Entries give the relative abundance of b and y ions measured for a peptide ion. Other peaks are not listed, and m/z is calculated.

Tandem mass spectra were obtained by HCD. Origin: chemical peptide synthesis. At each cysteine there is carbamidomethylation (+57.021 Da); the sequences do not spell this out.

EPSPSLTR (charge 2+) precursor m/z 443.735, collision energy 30
{175.119, 12} [y1]
{227.103, 2} [b2]
{276.167, 37} [y2]
{287.171, 100} [y5^2]
{330.687, 13} [y6^2]
{379.214, 3} [y7^2]
{389.251, 25} [y3]
{476.283, 61} [y4]
{573.336, 69} [y5]
{660.367, 68} [y6]
{757.420, 1} [y7]

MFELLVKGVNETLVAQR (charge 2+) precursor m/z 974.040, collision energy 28
{374.215, 14} [y3]
{408.159, 21} [b3]
{521.243, 36} [b4]
{607.846, 7} [y11^2]
{634.327, 36} [b5]
{657.380, 7} [y12^2]
{713.922, 7} [y13^2]
{733.395, 29} [b6]
{770.464, 21} [y14^2]
{834.986, 7} [y15^2]
{918.512, 7} [b8]
{930.500, 21} [y8]
{1029.569, 14} [y9]
{1086.590, 100} [y10]
{1214.685, 50} [y11]
{1313.754, 29} [y12]
{1426.838, 7} [y13]

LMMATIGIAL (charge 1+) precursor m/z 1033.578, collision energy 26
{245.132, 19} [b2]
{447.209, 18} [b4]
{486.329, 20} [y5]
{548.257, 33} [b5]
{661.341, 27} [b6]
{718.363, 100} [b7]
{831.447, 38} [b8]
{902.484, 29} [b9]

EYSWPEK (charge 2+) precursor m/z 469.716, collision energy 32
{147.113, 12} [y1]
{276.155, 10} [y2]
{293.113, 2} [b2]
{373.208, 100} [y3]
{559.287, 9} [y4]
{646.320, 16} [y5]
{809.383, 2} [y6]

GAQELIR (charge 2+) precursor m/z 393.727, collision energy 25
{129.066, 44} [b2]
{175.119, 36} [y1]
{257.124, 12} [b3]
{288.203, 30} [y2]
{329.698, 23} [y5^2]
{365.216, 4} [y6^2]
{386.167, 6} [b4]
{401.287, 45} [y3]
{499.251, 3} [b5]
{530.330, 100} [y4]
{658.388, 75} [y5]

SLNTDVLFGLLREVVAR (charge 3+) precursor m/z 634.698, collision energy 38
{175.119, 46} [y1]
{201.123, 35} [b2]
{246.156, 6} [y2]
{315.166, 4} [b3]
{345.224, 4} [y3]
{416.214, 2} [b4]
{421.764, 4} [y7^2]
{444.293, 11} [y4]
{478.306, 2} [y8^2]
{506.817, 21} [y9^2]
{573.336, 9} [y5]
{580.351, 42} [y10^2]
{636.893, 64} [y11^2]
{686.427, 100} [y12^2]
{743.941, 62} [y13^2]
{794.464, 50} [y14^2]
{851.486, 95} [y15^2]
{1012.626, 2} [y9]

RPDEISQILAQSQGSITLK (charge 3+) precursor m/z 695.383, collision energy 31
{147.113, 10} [y1]
{254.161, 2} [b2]
{260.197, 6} [y2]
{306.161, 3} [b5^2]
{349.677, 5} [b6^2]
{361.245, 19} [y3]
{369.188, 4} [b3]
{413.706, 14} [b7^2]
{470.248, 24} [b8^2]
{474.329, 5} [y4]
{481.269, 1} [y9^2]
{498.231, 10} [b4]
{526.790, 15} [b9^2]
{561.361, 6} [y5]
{562.309, 5} [b10^2]
{611.315, 15} [b5]
{618.382, 28} [y6]
{626.338, 1} [b11^2]
{698.347, 5} [b6]
{746.441, 14} [y7]
{762.394, 2} [b14^2]
{826.405, 100} [b7]
{833.473, 48} [y8]
{939.489, 86} [b8]
{961.531, 26} [y9]
{1032.568, 48} [y10]
{1052.573, 22} [b9]
{1123.611, 17} [b10]
{1145.652, 17} [y11]
{1251.669, 3} [b11]

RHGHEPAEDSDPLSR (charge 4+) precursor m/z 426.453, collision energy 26
{175.119, 5} [y1]
{236.648, 73} [y4^2]
{238.786, 2} [b6^3]
{244.627, 2} [b4^2]
{262.151, 24} [y2]
{262.465, 1} [b7^3]
{294.167, 6} [b2]
{305.479, 3} [b8^3]
{309.149, 12} [b5^2]
{343.821, 6} [b9^3]
{351.189, 2} [b3]
{357.675, 14} [b6^2]
{375.235, 34} [y3]
{393.194, 28} [b7^2]
{457.715, 30} [b8^2]
{472.288, 100} [y4]
{488.248, 13} [b4]
{515.228, 40} [b9^2]
{516.234, 6} [y14^3]
{558.745, 17} [b10^2]
{587.315, 4} [y5]
{616.258, 34} [b11^2]
{617.290, 42} [b5]
{674.347, 2} [y6]
{785.380, 3} [b7]

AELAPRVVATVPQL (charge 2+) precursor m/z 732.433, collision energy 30
{132.102, 3} [y1]
{260.160, 8} [y2]
{357.213, 100} [y3]
{385.208, 2} [b4]
{456.282, 3} [y4]
{737.430, 1} [b7]
{836.499, 3} [b8]
{907.536, 3} [b9]
{1008.584, 11} [b10]
{1079.657, 37} [y10]
{1107.652, 59} [b11]

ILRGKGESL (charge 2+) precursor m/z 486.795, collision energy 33
{132.102, 20} [y1]
{219.134, 54} [y2]
{227.175, 6} [b2]
{313.211, 3} [b6^2]
{373.711, 3} [y7^2]
{377.732, 33} [b7^2]
{383.277, 9} [b3]
{421.248, 52} [b8^2]
{430.253, 100} [y8^2]
{440.298, 3} [b4]
{568.393, 27} [b5]
{590.314, 5} [y6]
{625.414, 13} [b6]
{746.416, 15} [y7]
{754.457, 59} [b7]
{841.489, 12} [b8]
{859.500, 32} [y8]